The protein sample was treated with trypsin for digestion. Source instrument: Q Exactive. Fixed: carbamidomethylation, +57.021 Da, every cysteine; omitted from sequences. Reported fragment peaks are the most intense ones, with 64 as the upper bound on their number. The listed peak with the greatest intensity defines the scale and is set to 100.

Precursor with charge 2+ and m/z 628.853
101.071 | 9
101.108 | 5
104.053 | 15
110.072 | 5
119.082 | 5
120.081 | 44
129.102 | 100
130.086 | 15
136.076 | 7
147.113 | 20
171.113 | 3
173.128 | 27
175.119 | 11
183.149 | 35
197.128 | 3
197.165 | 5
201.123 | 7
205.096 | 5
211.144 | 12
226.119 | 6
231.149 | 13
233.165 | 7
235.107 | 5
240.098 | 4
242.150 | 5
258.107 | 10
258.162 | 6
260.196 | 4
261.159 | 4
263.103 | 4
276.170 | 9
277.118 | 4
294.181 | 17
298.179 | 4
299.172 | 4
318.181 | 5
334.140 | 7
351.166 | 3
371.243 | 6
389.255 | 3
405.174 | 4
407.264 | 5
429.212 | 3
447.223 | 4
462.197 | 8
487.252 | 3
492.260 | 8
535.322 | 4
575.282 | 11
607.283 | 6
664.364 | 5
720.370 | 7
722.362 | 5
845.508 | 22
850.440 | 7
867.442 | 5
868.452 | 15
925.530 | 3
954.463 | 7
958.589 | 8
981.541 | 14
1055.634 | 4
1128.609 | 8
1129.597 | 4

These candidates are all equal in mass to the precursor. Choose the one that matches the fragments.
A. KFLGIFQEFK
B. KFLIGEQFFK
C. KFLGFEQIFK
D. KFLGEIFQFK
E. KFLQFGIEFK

C

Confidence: high, 99%
Peak annotations: 101.071: immonium Q, 101.108: a1, 120.081: immonium F, 129.102: y1-H2O, 130.086: y1-NH3, 147.113: y1, 258.162: b2-H2O, 276.170: b2, 294.181: y2, 318.181: int FLG, 334.140: int GFE, 371.243: b3-H2O, 389.255: b3, 405.174: int FEQ, 407.264: y3, 447.223: int LGFE, 462.197: int GFEQ, 535.322: y4, 664.364: y5, 850.440: b7, 868.452: y7, 981.541: y8, 1128.609: y9